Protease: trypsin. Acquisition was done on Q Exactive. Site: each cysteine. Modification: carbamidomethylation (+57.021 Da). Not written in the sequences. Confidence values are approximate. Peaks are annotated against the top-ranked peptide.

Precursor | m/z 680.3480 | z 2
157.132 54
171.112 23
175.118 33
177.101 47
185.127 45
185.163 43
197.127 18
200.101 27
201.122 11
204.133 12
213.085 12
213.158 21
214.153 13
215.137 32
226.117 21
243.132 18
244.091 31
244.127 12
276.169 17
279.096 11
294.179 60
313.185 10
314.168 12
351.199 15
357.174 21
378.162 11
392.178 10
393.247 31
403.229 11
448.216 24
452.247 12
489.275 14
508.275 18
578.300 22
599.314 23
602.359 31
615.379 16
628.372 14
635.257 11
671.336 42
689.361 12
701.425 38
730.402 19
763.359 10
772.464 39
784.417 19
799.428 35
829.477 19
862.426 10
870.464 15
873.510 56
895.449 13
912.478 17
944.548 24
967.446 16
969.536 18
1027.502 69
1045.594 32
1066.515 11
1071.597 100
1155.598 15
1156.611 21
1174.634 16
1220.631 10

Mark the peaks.
a2 = 177.101; y2-H2O = 276.169; y2 = 294.179; internal DQI = 357.174; internal YDV = 378.162; internal IYD = 392.178; y3 = 393.247; b4 = 448.216; y4 = 508.275; y9++ = 578.300; y5 = 671.336; b6 = 689.361; y6 = 784.417; y7-NH3 = 895.449; y7 = 912.478; b8 = 967.446; y8 = 1027.502; b9 = 1066.515; y9 = 1155.598; y9 isotope = 1156.611

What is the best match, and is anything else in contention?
{"GFKDQIYDVFK": "99%"}

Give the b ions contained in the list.
b4, b6, b8 and b9.

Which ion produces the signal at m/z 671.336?
At m/z 671.336 the ion is y5, which denotes the last 5 residues (YDVFK), charge 1+.

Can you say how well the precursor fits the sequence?
m/z calculated: 680.3508. Resulting error: -4.1 ppm.

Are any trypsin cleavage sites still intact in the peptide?
The chain stayed uncut after K3, which makes 1.